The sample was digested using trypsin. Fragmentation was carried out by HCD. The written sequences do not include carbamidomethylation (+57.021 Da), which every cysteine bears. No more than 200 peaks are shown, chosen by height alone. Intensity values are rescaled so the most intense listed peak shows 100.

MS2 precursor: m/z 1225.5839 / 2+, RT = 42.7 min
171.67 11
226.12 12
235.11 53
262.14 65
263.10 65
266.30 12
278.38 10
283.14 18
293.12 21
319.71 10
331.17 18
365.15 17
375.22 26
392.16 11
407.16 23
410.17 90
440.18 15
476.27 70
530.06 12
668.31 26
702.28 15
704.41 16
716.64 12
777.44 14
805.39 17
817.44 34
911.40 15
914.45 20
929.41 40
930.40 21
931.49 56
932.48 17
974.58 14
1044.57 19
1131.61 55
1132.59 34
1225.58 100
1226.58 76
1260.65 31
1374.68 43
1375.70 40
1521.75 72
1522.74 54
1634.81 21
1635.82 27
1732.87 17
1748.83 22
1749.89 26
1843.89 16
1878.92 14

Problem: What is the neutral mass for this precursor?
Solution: In daltons, 2449.153, from (m/z − 1.00728) × 2.

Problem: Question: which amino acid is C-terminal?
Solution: Lysine, K.

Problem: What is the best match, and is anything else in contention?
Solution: DFFYENLFNESINNNLTIDK (0.99)

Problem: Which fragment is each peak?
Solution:
ion	m/z
a2	235.11
y2	262.14
b2	263.10
YE internal	293.12
y3	375.22
b3-H2O	392.16
YEN internal	407.16
b3	410.17
y4	476.27
b5	702.28
y7	817.44
b7-H2O	911.40
y8-NH3	914.45
b7	929.41
y8	931.49
y9	1044.57
y10	1131.61
precursor(2+)	1225.58
y11	1260.65
y12	1374.68
y12 isotope	1375.70
y13	1521.75
y14	1634.81
y14 isotope	1635.82

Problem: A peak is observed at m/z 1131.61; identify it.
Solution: m/z 1131.61 corresponds to y10, i.e. the last 10 residues (SINNNLTIDK), charge 1+.

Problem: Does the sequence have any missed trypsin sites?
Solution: None were missed.

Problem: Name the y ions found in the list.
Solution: y2, y3, y4, y7, y8, y9, y10, y11, y12, y13 and y14.